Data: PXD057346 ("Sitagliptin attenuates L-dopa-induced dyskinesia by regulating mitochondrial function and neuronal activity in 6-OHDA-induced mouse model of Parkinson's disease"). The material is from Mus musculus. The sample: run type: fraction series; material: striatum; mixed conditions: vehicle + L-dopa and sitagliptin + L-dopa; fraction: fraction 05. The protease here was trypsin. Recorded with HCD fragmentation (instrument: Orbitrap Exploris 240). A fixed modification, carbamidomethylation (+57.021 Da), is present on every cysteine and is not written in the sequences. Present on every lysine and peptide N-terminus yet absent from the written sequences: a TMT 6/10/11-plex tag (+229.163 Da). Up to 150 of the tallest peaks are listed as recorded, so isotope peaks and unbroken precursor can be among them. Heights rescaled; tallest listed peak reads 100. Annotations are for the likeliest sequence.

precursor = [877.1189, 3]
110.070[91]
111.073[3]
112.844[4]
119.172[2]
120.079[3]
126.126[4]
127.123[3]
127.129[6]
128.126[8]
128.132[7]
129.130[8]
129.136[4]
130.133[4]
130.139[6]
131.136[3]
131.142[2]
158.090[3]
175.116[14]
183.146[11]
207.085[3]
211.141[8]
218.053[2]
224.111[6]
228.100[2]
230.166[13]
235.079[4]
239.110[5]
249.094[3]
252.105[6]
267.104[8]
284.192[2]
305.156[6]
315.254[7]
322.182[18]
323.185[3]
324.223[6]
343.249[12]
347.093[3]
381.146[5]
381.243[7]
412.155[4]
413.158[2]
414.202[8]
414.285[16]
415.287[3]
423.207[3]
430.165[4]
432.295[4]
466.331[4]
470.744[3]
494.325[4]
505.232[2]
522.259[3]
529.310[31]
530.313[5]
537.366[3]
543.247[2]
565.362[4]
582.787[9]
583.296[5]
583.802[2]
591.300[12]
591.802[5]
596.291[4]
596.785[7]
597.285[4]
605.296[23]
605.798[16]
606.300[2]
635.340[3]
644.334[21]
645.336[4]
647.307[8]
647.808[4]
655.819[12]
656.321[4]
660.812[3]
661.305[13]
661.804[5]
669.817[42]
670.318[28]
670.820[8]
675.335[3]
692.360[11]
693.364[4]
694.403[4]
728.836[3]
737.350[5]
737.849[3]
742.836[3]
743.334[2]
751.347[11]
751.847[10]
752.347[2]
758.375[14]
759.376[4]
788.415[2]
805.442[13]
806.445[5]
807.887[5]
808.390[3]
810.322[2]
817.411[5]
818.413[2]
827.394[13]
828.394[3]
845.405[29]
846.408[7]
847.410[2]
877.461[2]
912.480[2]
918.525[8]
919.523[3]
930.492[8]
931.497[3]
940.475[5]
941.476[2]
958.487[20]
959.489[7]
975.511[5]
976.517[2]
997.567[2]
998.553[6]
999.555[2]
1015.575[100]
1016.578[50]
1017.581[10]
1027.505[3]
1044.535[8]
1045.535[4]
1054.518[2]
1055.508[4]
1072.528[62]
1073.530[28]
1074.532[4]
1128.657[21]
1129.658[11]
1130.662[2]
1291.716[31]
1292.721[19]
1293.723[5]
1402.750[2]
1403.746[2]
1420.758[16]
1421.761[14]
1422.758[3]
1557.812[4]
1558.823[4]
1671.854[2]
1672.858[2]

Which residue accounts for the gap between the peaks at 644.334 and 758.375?
With a residue mass of 114.043, asparagine (N) matches the gap of 114.041.

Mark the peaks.
175.116	y1+ +R
322.182	y2+ +F
522.259	y4+ +AE
635.340	y5+ +L
692.360	y6+ +G
805.442	y7+ +L
918.525	y8+ +I
1015.575	y9+ +P
1128.657	y10+ +L
1291.716	y11+ +Y
1420.758	y12+ +E
1557.812	y13+ +H
1671.854	y14+ +N
343.249	b1+ +I
414.285	b2+ +A
529.310	b3+ +N[Deamidated]
644.334	b4+ +D
758.375	b5+ +N
845.405	b6+ +S
958.487	b7+ +L
1072.528	b8+ +N
605.296	b9++ +H
669.817	b10++ +E
751.347	b11++ +Y
807.887	b12++ +L
158.090	y1-NH3+
305.156	y2-NH3+
505.232	y4-NH3+
675.335	y6-NH3+
788.415	y7-NH3+
997.567	y9-H2O+
998.553	y9-NH3+
1402.750	y12-H2O+
827.394	b6-H2O+
940.475	b7-H2O+
1054.518	b8-H2O+
1055.508	b8-NH3+
596.291	b9-H2O++
596.785	b9-NH3++
660.812	b10-H2O++
661.305	b10-NH3++
742.836	b11-NH3++
315.254	a1+
817.411	a6+
930.492	a7+
1044.535	a8+
183.146	int(LP-CO)
211.141	int(LP)
224.111	int(NH-CO)
239.110	int(HE-CO)
249.094	int(HE-H2O)
252.105	int(NH)
267.104	int(HE)
284.192	int(ILG)
324.223	int(LPI)
381.146	int(NHE)
381.243	int(PILG)
412.155	int(HEY-H2O)
430.165	int(HEY)
494.325	int(PILGL)
543.247	int(HEYL)
565.362	int(PILGLA)
110.070	immonium H
120.079	immonium F
230.166	whole tag
126.126	reporter
127.123	reporter
127.129	reporter
128.126	reporter
128.132	reporter
129.130	reporter
129.136	reporter
130.133	reporter
130.139	reporter
131.136	reporter
131.142	reporter
111.073	immonium H isotope
323.185	y2+ isotope
413.158	int(HEY-H2O) isotope
415.287	b2+ isotope
530.313	b3+ isotope
597.285	b9-NH3++ isotope
605.798	b9++ isotope
606.300	b9++ 2nd isotope
645.336	b4+ isotope
661.804	b10-NH3++ isotope
670.318	b10++ isotope
670.820	b10++ 2nd isotope
693.364	y6+ isotope
743.334	b11-NH3++ isotope
751.847	b11++ isotope
752.347	b11++ 2nd isotope
759.376	b5+ isotope
806.445	y7+ isotope
808.390	b12++ isotope
818.413	a6+ isotope
828.394	b6-H2O+ isotope
846.408	b6+ isotope
847.410	b6+ 2nd isotope
919.523	y8+ isotope
931.497	a7+ isotope
941.476	b7-H2O+ isotope
959.489	b7+ isotope
999.555	y9-NH3+ isotope
1016.578	y9+ isotope
1017.581	y9+ 2nd isotope
1045.535	a8+ isotope
1073.530	b8+ isotope
1074.532	b8+ 2nd isotope
1129.658	y10+ isotope
1130.662	y10+ 2nd isotope
1292.721	y11+ isotope
1293.723	y11+ 2nd isotope
1403.746	y12-H2O+ isotope
1421.761	y12+ isotope
1422.758	y12+ 2nd isotope
1558.823	y13+ isotope
1672.858	y14+ isotope

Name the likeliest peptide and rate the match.
IAN[Deamidated]DNSLNHEYLPILGLAEFR (confident)

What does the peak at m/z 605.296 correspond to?
The annotation at m/z 605.296 is b9++, which stands for the first 9 residues (IANDNSLNH), charge 2+.

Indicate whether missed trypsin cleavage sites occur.
None were missed.

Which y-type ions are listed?
y1, y2, y4, y5, y6, y7, y8, y9, y10, y11, y12, y13 and y14.